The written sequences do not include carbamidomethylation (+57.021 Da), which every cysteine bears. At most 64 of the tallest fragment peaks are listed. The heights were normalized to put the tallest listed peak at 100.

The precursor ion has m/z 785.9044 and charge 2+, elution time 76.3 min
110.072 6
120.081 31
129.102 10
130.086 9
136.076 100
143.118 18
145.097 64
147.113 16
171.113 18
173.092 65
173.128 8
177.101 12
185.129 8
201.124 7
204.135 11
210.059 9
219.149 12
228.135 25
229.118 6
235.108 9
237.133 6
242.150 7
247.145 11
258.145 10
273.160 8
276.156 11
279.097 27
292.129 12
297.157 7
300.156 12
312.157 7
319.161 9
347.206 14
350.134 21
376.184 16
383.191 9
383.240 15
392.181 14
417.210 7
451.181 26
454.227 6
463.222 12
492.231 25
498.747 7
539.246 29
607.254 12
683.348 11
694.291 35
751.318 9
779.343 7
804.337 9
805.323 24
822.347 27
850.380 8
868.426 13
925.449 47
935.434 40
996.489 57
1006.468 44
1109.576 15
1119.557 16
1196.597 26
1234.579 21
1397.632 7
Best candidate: GLGFSIAGGQGNEHVK
How sure: very strong, 99%
Modified residues: none | Molecular formula: C68H107N21O22 | Calculated monoisotopic mass: 1569.7900 Da | Precursor error: +2.7 ppm | Bond coverage: 10 of 15 | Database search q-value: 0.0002 | Source protein: Disks large homolog 1 (dlg-1, G5ECY0) | Protein positions: 370-385 | Taxon: Caenorhabditis elegans | Measured neutral mass: 1569.794 Da | Order not shown by the fragments: G1-L2, G9-Q10, G11-E13, H14-V15
Ion assignments:
| m/z | ion |
|---|---|
| 110.07 | immonium H |
| 120.08 | immonium F |
| 129.10 | y1-H2O |
| 130.09 | y1-NH3 |
| 143.12 | a2 |
| 147.11 | y1 |
| 171.11 | b2 |
| 228.14 | b3 |
| 242.15 | internal-IAG |
| 292.13 | internal-GFS |
| 383.24 | y3 |
| 454.23 | y9-H2O(2+) |
| 498.75 | y10(2+) |
| 683.35 | y6 |
| 868.43 | y8 |
| 925.45 | y9 |
| 996.49 | y10 |
| 1109.58 | y11 |
| 1196.60 | y12 |
Another precursor seems to contribute: TAYDLALQSDSEEK (2+, m/z 785.37): b2 173.09, y2 276.16, b4 451.18, y4 492.23, y5 607.25, y6 694.29, y7 822.35, y8 935.43, y9 1006.47, y10 1119.56, y11 1234.58

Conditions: Species listed for the study: Caenorhabditis elegans and Homo sapiens. Cleavage enzyme: trypsin. The spectra come from Q Exactive HF, and fragmentation was by HCD.